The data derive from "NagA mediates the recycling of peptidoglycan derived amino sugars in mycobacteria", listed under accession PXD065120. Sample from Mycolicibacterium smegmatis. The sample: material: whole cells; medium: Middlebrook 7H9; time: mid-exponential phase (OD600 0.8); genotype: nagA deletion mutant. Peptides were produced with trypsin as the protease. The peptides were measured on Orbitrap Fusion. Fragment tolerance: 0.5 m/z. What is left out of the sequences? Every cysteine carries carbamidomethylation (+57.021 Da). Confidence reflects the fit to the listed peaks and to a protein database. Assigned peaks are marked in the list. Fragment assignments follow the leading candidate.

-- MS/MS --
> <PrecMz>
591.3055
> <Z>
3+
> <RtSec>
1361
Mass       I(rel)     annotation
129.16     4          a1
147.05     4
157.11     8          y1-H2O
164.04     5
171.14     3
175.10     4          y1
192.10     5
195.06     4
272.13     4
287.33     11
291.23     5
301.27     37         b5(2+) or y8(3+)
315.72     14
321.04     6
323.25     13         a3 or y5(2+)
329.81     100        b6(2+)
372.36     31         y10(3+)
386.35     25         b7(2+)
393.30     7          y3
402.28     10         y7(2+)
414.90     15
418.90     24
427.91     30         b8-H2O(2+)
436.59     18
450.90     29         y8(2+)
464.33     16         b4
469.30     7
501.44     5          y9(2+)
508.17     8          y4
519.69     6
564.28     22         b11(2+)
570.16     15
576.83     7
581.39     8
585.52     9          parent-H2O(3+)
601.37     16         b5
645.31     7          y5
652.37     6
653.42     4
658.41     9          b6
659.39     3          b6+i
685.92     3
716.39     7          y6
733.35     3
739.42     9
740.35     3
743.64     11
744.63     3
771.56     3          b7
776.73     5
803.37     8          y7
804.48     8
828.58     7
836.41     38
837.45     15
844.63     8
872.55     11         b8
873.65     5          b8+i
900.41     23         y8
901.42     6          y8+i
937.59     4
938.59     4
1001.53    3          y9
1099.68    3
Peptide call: RPPLHGLTPSAHDM(+15.99)AR [99%]
Modified residues: oxidation on M14
Chemical formula: C75H122N26O22S
Cleavages seen: 11 of 15
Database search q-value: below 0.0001
Observed mass: 1770.895 Da